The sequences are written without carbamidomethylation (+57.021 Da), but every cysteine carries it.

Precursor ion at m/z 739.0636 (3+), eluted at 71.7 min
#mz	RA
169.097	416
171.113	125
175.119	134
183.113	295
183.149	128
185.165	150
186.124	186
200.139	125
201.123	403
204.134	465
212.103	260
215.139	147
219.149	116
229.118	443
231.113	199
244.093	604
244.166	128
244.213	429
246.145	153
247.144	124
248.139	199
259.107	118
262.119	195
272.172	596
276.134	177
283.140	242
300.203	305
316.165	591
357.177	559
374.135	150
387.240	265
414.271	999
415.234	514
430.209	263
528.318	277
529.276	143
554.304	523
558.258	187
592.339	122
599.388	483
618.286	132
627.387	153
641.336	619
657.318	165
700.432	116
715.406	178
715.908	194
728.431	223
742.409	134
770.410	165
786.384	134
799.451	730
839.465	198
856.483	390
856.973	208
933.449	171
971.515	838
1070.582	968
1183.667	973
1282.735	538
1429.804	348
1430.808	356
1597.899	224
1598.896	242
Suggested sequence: LDQFNPAFVIVDQEGKPIGK - 0.99
Modified residues: none | Chemical formula: C102H159N25O30 | Monoisotopic mass: 2214.1685 Da | Precursor error: +0.2 ppm | Cleavages seen: 13 of 19 | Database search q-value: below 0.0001 | Protein's organism: Entamoeba histolytica | Neutral mass: 2214.169 Da | Stretches of unproven order: L1-D2, F4-N5, P6-A7, G15-K16, P17-I18, G19-K20
Fragment ions: 414.27 y4, 1183.67 y11, 1070.58 y10, 971.52 y9, 799.45 y15++, 244.09 int DQ, 316.17 int PAF, 357.18 b3, 1282.74 y12, 415.23 int PAFV, 599.39 y6, 204.13 y2, 229.12 b2, 169.10 int PA, 201.12 a2, 856.48 y8, 1430.81 y13 M+1, 1429.80 y13, 528.32 int PAFVI, 430.21 int FNPA, 212.10 int NP, 1598.90 y15 M+1, 283.14 int NPA, 1597.90 y15, 728.43 y7, 248.14 int QF-CO, 839.47 y8-NH3, 262.12 int FN, 715.91 y13++ M+1, 186.12 y2-H2O, 715.41 y13++, 276.13 int QF, 933.45 b8, 627.39 int PAFVIV, 786.38 b7, 742.41 y14-NH3++, 618.29 b5, 171.11 int IG, 247.14 int FV, 592.34 y11++, 219.15 int FV-CO

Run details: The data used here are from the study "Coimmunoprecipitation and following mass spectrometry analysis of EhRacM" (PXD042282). Organism(s): Entamoeba histolytica HM-1:IMSS. DSP crosslinking, anti-HA agarose immunoprecipitation, HA-peptide elution; SP3 cleanup, reduction/alkylation, on-bead trypsin digestion; nanoLC C18 reverse-phase, Orbitrap Fusion Lumos DDA with HCD; Mascot/Scaffold search. The sample: strain: HM-1:IMSS; material: trophozoites; genotype: HA-EhRacM overexpression; treatment: DSP crosslinking; medium: BIS medium; extract: anti-HA co-immunoprecipitation eluate. The enzyme used for digestion was trypsin. Instrument used: Orbitrap Fusion Lumos.